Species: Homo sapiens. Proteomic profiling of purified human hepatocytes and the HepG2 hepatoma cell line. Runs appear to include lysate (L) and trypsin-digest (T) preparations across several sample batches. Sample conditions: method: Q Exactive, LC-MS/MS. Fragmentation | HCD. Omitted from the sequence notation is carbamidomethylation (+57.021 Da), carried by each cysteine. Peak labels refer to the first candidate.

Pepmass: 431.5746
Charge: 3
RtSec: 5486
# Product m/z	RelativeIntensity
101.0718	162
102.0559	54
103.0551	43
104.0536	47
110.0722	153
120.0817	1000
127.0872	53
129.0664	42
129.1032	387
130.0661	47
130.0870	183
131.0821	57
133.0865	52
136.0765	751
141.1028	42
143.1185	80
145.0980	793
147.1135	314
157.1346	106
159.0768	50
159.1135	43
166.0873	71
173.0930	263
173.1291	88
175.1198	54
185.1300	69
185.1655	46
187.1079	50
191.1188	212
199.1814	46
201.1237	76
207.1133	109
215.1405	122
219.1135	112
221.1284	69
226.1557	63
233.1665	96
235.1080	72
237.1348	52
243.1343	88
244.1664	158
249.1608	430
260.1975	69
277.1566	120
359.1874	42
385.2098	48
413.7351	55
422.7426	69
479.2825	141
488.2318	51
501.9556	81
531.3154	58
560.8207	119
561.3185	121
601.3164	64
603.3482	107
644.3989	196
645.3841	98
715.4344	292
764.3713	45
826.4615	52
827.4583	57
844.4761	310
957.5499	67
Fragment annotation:
- 145.10: a2
- 136.08: imm. Y
- 249.16: internal YL-CO
- 129.10: y1-H2O
- 147.11: y1
- 844.48: y7
- 715.43: y6
- 173.09: b2
- 644.40: y5
- 130.09: y1-NH3
- 244.17: y2
- 479.28: y8++
- 215.14: internal LE-CO
- 561.32: y9++ isotope
- 277.16: internal YL
- 560.82: y9++
- 207.11: internal AY-CO
- 243.13: internal LE
- 235.11: internal AY
- 422.74: y7++
- 957.55: y8
- 226.16: y2-H2O
- 827.46: y7-NH3
- 413.74: y7-H2O++
- 102.06: imm. E
- 826.46: y7-H2O
- 488.23: internal EAMR
- 104.05: imm. M
- 359.19: internal AMR
Best match: TAYLEAMRLPK
Match confidence: 99%
Explained intensity: 61%; Bonds covered: 7 of 10; Protein's organism: Homo sapiens; Observed mass: 1291.702 Da